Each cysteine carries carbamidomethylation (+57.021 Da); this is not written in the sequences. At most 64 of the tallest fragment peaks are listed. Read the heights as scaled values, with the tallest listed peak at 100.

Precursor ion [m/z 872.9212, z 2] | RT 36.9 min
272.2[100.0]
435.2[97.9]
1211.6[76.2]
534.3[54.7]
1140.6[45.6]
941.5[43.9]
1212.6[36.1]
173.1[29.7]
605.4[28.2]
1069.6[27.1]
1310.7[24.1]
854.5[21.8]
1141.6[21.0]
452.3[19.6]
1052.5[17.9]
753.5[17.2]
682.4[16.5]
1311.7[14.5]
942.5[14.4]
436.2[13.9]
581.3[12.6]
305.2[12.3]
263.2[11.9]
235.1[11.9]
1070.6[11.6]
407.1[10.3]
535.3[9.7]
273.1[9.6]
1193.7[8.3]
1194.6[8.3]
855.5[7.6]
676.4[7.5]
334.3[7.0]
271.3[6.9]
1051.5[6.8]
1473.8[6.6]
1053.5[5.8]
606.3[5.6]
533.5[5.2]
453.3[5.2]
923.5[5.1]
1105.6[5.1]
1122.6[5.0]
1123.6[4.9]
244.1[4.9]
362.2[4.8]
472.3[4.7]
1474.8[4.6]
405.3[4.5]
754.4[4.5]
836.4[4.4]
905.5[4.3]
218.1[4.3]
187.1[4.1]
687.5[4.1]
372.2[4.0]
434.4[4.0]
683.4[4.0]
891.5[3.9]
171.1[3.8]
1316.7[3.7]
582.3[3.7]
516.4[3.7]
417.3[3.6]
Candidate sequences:
  [+43.0058]-EVYVAAQSTATEFSAK, 0.90
PTMs: carbamylation on the N-terminus | Chemical formula: C76H117N19O28 | Calculated mass: 1743.8315 Da | Mass error: -2.1 ppm | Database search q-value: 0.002 | Precursor neutral mass: 1743.828 Da | Residues whose order the peaks leave open: A15-K16
Annotated peaks: 218.1 y2, 305.2 y3, 452.3 y4, 581.3 y5, 682.4 y6, 753.5 y7, 854.5 y8, 941.5 y9, 1069.6 y10, 1140.6 y11, 1211.6 y12, 1310.7 y13, 1473.8 y14, 173.1 b1, 272.2 b2, 435.2 b3, 534.3 b4, 605.4 b5, 676.4 b6, 891.5 b8, 434.4 y4-H2O, 836.4 y8-H2O, 923.5 y9-H2O, 1051.5 y10-H2O, 1052.5 y10-NH3, 1122.6 y11-H2O, 1193.7 y12-H2O, 417.3 b3-H2O, 516.4 b4-H2O, 244.1 a2, 407.1 a3, 436.2 b3 13C, 453.3 y4 13C, 582.3 y5 13C, 683.4 y6 13C, 754.4 y7 13C, 855.5 y8 13C, 942.5 y9 13C, 1053.5 y10-NH3 13C, 1070.6 y10 13C, 1141.6 y11 13C, 1212.6 y12 13C, 1311.7 y13 13C, 1474.8 y14 13C

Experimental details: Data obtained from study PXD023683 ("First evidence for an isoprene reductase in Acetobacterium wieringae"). Sample details: organism: enrichment culture (Acetobacterium wieringae and Comamonas sp.); material: cells; medium: H2/bicarbonate minimal medium; treatment: isoprene; time: 10 days. The protease here was trypsin. Mass spectrometer: Orbitrap Fusion Lumos. Fragmentation method: HCD. Low-resolution MS/MS; allow 0.5 m/z on fragment masses.